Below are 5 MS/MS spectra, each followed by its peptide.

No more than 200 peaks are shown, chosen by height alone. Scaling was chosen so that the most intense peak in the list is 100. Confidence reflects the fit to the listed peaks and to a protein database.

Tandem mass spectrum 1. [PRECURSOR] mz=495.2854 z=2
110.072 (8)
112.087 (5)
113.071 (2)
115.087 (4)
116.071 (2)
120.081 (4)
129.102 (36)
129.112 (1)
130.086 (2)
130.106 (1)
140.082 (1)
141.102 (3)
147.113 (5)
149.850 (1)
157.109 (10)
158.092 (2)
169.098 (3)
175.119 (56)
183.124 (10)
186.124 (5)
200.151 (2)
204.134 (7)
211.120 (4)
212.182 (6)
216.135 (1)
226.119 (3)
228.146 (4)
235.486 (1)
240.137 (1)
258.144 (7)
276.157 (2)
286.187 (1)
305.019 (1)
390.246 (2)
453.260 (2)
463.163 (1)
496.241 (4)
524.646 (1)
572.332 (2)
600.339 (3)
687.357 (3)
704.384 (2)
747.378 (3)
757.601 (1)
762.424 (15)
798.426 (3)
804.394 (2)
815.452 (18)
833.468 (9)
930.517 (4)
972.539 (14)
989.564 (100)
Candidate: RAPQFSKR
Confidence: almost certain, 99%
Theoretical neutral mass: 988.5566 Da | Observed mass: 988.556 Da
Annotated peaks: precursor at 989.564, y1 at 175.119, b7 at 815.452, y6 at 762.424, y1-H2O at 157.109, y7 at 833.468, immonium R-NH3 at 112.087, b2 at 228.146, b2-NH3 at 211.120, immonium F at 120.081, b6 at 687.357, b7-NH3 at 798.426, b4 at 453.260, a2 at 200.151, y3 at 390.246, y1-NH3 at 158.092, y2-NH3 at 286.187, a1 at 129.112

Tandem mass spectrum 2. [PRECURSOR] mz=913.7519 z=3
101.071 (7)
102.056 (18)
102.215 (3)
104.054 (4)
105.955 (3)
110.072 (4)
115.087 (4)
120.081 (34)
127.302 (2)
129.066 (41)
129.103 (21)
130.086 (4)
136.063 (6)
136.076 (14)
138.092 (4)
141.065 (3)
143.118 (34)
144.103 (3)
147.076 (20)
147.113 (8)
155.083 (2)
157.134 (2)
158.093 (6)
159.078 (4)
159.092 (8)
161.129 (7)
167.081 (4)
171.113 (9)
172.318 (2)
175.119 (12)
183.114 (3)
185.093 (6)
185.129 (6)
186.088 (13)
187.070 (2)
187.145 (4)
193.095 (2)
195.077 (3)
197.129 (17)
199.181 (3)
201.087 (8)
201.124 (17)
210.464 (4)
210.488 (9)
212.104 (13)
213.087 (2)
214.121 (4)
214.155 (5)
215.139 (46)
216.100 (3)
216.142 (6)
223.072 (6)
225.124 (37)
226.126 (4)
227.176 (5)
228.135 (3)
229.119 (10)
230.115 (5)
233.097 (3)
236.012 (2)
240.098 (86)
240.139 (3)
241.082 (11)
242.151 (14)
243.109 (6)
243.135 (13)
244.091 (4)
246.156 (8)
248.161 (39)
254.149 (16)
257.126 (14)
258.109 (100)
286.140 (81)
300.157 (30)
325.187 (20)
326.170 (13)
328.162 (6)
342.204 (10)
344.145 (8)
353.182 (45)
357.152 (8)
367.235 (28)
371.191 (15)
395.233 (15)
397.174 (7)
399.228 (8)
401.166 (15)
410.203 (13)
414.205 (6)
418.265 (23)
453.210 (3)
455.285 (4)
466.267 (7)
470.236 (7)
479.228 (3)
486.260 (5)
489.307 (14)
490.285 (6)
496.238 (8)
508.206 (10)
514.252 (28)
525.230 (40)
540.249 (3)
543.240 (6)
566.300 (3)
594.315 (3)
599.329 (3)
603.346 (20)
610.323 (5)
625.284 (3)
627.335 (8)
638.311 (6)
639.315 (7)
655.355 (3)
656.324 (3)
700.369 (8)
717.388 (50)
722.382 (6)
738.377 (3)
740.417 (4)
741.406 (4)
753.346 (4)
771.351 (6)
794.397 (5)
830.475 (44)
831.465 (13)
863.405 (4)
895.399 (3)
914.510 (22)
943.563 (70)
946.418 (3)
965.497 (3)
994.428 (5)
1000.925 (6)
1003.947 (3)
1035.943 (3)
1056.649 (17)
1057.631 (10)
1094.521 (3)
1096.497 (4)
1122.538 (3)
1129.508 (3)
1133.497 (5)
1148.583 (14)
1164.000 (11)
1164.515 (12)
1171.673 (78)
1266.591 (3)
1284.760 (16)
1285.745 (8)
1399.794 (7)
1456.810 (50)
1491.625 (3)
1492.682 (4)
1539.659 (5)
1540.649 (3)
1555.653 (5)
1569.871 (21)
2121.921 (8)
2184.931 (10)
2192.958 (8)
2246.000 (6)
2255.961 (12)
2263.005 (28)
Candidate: ELGIAANAM[+15.9949]EALC[+71.0371]DQKDEMEMIAR
Confidence: highly likely, 90%
Observed mass: 2738.234 Da
Annotated peaks: a2 at 215.139, b2-H2O at 225.124, b3 at 300.157, y20-CH4SO at 2263.005, a1 at 102.056, b4-H2O at 395.233, b2 at 243.135, y19 at 2255.961, y1 at 175.119, y20²⁺ at 1164.000, y18 at 2184.931, y2 at 246.156, immonium Q at 101.071, b5-H2O at 466.267, b8-H2O at 722.382, a2 M+1 at 216.142, y1-NH3 at 158.093, y4 at 490.285, y12 at 1539.659, y8 at 994.428, b2-H2O M+1 at 226.126, immonium M at 104.054, y17²⁺ at 1035.943, y17-CH4SO²⁺ at 1003.947, y9 at 1122.538

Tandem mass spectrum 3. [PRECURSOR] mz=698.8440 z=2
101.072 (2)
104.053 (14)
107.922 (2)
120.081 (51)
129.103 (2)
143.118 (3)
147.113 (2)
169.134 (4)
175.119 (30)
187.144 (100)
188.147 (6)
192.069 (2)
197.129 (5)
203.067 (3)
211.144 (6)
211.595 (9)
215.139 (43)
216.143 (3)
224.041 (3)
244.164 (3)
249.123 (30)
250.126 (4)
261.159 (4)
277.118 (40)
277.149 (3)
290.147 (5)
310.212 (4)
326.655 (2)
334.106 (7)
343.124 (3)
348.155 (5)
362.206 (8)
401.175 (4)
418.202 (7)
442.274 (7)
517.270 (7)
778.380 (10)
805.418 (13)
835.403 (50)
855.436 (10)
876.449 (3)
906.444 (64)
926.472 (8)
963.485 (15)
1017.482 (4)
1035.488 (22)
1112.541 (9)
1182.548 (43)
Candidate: TIFEAGGGFVQDR
Confidence: almost certain, 99%
Theoretical neutral mass: 1395.6783 Da | Observed mass: 1395.673 Da
Annotated peaks: a2 at 187.144, y9 at 906.444, immonium F at 120.081, y8 at 835.403, y11 at 1182.548, b2 at 215.139, internal FE at 277.118, y1 at 175.119, internal FE-CO at 249.123, y10 at 1035.488, y7 at 778.380, b3 at 362.206, y3 at 418.202, y4 at 517.270, a2 M+1 at 188.147, b2-H2O at 197.129, internal FEA at 348.155, y2 at 290.147, y10-H2O at 1017.482, internal FE-CO M+1 at 250.126, y3-NH3 at 401.175, internal IF at 261.159, b2 M+1 at 216.143, immonium Q at 101.072

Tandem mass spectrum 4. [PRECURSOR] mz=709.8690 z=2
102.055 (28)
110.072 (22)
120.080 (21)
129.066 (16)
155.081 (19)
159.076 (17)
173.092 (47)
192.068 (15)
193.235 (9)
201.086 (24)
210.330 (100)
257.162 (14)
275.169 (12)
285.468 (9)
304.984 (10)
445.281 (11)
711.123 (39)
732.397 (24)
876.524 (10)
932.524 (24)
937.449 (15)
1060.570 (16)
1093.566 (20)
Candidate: AEGTGATVC[+71.0371]LGIQK
Confidence: highly likely, 90%
Observed mass: 1417.723 Da
Annotated peaks: a2 at 173.092, immonium E at 102.055, y6 at 732.397, b2 at 201.086, y8 at 932.524, y10 at 1060.570, y2 at 275.169, y4 at 445.281

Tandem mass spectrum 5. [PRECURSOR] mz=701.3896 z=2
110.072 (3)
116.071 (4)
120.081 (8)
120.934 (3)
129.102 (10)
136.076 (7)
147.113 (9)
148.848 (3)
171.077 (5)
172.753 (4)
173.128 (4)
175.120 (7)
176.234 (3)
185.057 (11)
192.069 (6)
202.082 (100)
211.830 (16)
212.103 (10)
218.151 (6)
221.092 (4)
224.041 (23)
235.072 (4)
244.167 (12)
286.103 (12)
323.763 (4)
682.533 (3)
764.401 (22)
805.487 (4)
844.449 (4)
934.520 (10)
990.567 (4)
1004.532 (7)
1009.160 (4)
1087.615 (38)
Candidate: SNIPNATLVTFPK
Confidence: almost certain, 99%
Theoretical neutral mass: 1400.7664 Da | Observed mass: 1400.765 Da
Annotated peaks: b2 at 202.082, y10 at 1087.615, y2 at 244.167, b2-NH3 at 185.057, y1-H2O at 129.102, internal PN at 212.103, y1 at 147.113, immonium F at 120.081, y7 at 805.487, y9 at 990.567

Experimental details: Taxon: Bacillus subtilis subsp. subtilis str. 168. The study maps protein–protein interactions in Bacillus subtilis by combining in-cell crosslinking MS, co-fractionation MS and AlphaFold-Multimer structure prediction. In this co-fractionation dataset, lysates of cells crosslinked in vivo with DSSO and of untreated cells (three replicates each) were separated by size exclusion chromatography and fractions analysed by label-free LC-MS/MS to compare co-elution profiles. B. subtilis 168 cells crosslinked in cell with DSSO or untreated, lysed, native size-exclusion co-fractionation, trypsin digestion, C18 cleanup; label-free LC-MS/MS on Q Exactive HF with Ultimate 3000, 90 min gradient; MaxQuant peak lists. Cleavage enzyme: trypsin.